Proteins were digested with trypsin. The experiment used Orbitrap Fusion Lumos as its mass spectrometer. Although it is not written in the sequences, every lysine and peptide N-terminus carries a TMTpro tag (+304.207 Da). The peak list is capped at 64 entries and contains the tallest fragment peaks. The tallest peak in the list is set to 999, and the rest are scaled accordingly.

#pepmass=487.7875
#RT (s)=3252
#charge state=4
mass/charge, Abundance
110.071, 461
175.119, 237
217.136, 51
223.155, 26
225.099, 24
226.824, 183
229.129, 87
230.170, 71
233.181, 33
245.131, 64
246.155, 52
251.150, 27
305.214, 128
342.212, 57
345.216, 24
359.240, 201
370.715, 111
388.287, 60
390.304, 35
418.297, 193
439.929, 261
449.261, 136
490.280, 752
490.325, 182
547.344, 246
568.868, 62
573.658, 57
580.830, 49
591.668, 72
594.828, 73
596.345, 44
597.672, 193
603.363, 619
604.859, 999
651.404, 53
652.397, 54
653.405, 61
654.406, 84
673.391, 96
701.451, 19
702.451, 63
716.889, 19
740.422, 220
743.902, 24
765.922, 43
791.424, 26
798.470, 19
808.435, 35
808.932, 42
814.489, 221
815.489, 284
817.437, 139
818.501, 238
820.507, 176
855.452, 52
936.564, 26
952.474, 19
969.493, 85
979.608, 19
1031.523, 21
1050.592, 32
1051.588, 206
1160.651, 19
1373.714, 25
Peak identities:
m/z 175.119: y1 +R
m/z 246.155: y2 +A
m/z 359.240: y3 +L
m/z 490.280: y4 +M
m/z 603.363: y5 +L
m/z 740.422: y6 +H
m/z 370.715: y6(2+)
m/z 855.452: y7 +D
m/z 969.493: y8 +N
m/z 765.922: y10(2+) +EK
m/z 418.297: b1 +L
m/z 547.344: b2 +E
m/z 490.325: b3(2+) +K
m/z 604.859: b5(2+) +ND
m/z 673.391: b6(2+) +H
m/z 449.261: b6(3+)
m/z 229.129: y2-NH3
m/z 342.212: y3-NH3
m/z 952.474: y8-NH3
m/z 596.345: b5-NH3(2+)
m/z 390.304: a1
m/z 217.136: int. LM-CO
m/z 223.155: int. HL-CO
m/z 245.131: int. LM
m/z 251.150: int. HL
m/z 791.424: int. EKND
m/z 110.071: H immonium
m/z 305.214: cleaved tag
Best candidate: LEKNDHLMLAR
Probability: 0.99
Calculated mass: 1947.1221 Da | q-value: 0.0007 | Cleavage: one end was not made by the enzyme | Residues the ladder does not order: none